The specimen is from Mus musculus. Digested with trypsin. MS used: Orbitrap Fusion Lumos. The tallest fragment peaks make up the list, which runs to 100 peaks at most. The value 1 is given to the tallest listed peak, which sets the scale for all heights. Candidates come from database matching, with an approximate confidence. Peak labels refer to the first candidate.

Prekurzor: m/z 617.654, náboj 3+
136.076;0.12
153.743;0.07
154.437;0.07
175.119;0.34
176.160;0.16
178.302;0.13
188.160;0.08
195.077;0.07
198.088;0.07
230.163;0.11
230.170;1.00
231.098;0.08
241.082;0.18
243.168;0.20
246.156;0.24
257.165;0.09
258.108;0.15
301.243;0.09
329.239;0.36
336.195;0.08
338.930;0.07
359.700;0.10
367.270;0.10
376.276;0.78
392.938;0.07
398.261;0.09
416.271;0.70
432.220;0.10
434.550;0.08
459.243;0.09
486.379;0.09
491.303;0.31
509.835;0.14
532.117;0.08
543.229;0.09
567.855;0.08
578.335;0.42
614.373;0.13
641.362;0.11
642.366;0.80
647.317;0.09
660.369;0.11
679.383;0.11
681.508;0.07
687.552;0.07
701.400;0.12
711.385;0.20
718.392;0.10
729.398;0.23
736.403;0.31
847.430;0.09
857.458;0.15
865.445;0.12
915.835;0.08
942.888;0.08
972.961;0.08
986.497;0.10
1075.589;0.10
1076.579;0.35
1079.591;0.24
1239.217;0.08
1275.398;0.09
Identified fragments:
mz,ion
230.170,intact tag
246.156,y2^2
258.108,int QE
301.243,a1
329.239,b1
359.700,y5-H2O^2
376.276,y1
398.261,b2-H2O
416.271,b2
491.303,y2
578.335,y3
614.373,a4
642.366,b4
679.383,y4
701.400,a5
711.385,b5-H2O
718.392,y5-H2O
729.398,b5
736.403,y5
847.430,y6-H2O
857.458,b6
865.445,y6
986.497,b7
ID: (tmt)-VSPESQEEGTSDK(tmt)
How sure: 99%
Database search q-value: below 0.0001 | Source protein: Lysophosphatidylcholine acyltransferase 2 (Lpcat2, Q8BYI6) | Protein positions: 529-541 | Protein's organism: Mus musculus | Observed mass: 1849.940 Da